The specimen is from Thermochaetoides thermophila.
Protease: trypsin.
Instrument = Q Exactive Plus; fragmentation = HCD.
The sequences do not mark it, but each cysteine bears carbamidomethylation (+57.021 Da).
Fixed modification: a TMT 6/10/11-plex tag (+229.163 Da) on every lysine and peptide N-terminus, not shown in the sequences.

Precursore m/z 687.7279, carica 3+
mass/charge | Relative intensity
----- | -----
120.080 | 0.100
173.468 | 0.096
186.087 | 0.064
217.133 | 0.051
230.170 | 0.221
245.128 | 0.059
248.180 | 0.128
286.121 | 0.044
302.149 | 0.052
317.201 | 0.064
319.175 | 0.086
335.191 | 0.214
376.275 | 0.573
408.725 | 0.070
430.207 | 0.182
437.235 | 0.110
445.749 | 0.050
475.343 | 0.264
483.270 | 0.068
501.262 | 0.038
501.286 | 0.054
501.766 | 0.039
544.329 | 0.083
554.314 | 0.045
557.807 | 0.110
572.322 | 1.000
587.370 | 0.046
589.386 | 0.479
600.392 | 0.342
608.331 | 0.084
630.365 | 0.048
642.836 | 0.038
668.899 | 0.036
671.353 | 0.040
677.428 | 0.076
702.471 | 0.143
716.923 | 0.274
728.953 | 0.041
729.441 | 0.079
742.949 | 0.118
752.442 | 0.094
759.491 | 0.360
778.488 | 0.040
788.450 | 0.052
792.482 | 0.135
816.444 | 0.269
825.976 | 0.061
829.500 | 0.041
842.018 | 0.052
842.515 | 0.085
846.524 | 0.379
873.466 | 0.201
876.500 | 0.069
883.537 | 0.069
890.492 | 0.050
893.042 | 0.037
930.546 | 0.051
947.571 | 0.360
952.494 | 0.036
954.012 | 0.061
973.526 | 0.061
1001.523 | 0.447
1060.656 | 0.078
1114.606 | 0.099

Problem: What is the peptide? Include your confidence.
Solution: SPSAPFGQLTSGLNVK
Assignment confidence: very high, 99%

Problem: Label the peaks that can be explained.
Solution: y1 376.275, y2 475.343, y3 589.386, y4 702.471, y5 759.491, y6 846.524, y7 947.571, y8 1060.656, b1 317.201, b3 501.286, b4 572.322, b6 816.444, b7 873.466, b8 1001.523, b9 1114.606, y6-NH3 829.500, y7-NH3 930.546, b3-H2O 483.270, b4-H2O 554.314, a4 544.329, a6 788.450, a8 973.526, internal-GQ 186.087, internal-PF-CO 217.133, internal-PF 245.128, internal-PFG 302.149, internal-PFGQ 430.207, immonium F 120.080, cleaved tag 230.170

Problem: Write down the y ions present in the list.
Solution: y1, y2, y3, y4, y5, y6, y7 and y8.